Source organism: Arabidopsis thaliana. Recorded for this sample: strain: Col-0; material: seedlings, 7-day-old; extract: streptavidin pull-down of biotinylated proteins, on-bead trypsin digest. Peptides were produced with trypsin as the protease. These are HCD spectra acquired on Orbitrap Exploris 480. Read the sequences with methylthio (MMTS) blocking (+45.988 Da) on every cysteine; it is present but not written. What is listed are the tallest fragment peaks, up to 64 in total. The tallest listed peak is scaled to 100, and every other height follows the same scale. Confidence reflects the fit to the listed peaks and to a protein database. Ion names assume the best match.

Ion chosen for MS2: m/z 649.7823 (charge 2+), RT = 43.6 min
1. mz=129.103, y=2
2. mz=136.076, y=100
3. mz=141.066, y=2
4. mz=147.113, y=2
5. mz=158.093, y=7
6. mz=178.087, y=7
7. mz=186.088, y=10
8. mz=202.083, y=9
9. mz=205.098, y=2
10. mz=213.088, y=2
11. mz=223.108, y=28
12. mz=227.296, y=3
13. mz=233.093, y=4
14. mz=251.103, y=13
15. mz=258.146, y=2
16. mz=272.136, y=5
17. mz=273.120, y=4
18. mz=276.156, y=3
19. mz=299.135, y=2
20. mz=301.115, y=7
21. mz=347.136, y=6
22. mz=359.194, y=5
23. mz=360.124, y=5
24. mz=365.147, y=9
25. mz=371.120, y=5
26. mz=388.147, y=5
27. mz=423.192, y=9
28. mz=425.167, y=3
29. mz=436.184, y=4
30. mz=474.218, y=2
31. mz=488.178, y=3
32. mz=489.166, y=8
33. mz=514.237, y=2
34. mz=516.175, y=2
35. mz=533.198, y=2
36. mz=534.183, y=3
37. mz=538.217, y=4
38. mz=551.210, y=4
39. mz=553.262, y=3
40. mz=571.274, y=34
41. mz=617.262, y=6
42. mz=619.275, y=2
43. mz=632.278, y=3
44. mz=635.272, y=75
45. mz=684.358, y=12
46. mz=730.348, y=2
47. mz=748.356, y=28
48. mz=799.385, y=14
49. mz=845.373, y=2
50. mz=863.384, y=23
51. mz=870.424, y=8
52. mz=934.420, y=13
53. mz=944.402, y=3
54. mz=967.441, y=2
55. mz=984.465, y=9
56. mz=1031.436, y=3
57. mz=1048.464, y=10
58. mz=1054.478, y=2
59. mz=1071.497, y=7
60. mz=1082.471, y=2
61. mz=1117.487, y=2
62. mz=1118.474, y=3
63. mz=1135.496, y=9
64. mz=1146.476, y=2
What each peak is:
m/z 147.11: y1
m/z 276.16: y2
m/z 423.19: y3
m/z 538.22: y4
m/z 635.27: y5
m/z 748.36: y6
m/z 863.38: y7
m/z 934.42: y8
m/z 1048.46: y9
m/z 1135.50: y10
m/z 251.10: b2
m/z 365.15: b3
m/z 436.18: b4
m/z 551.21: b5
m/z 129.10: y1-H2O
m/z 258.15: y2-H2O
m/z 359.19: y3-CH4SO
m/z 474.22: y4-CH4SO
m/z 571.27: y5-CH4SO
m/z 617.26: y5-H2O
m/z 684.36: y6-CH4SO
m/z 730.35: y6-H2O
m/z 799.39: y7-CH4SO
m/z 845.37: y7-H2O
m/z 870.42: y8-CH4SO
m/z 984.47: y9-CH4SO
m/z 1031.44: y9-NH3
m/z 1071.50: y10-CH4SO
m/z 1117.49: y10-H2O
m/z 1118.47: y10-NH3
m/z 233.09: b2-H2O
m/z 347.14: b3-H2O
m/z 533.20: b5-H2O
m/z 534.18: b5-NH3
m/z 223.11: a2
m/z 158.09: internal-NA-CO
m/z 186.09: internal-NA
m/z 202.08: internal-SN
m/z 213.09: internal-PD
m/z 273.12: internal-SNA
m/z 301.12: internal-NAD
m/z 360.12: internal-PDM[Oxidation]
m/z 388.15: internal-SNAD
m/z 489.17: internal-PDM[Oxidation]E
m/z 136.08: Y immonium
Sequences that fit:
#1 YSNADLPDM[Oxidation]EK (99%)
Chemical formula: C54H83N13O22S
Calculated mass: 1297.5496 Da
Share of listed intensity explained: 91%
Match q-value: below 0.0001
Source protein: Autophagy-related protein 8h (ATG8H, Q8S925)
Species: Arabidopsis thaliana
Neutral mass: 1297.550 Da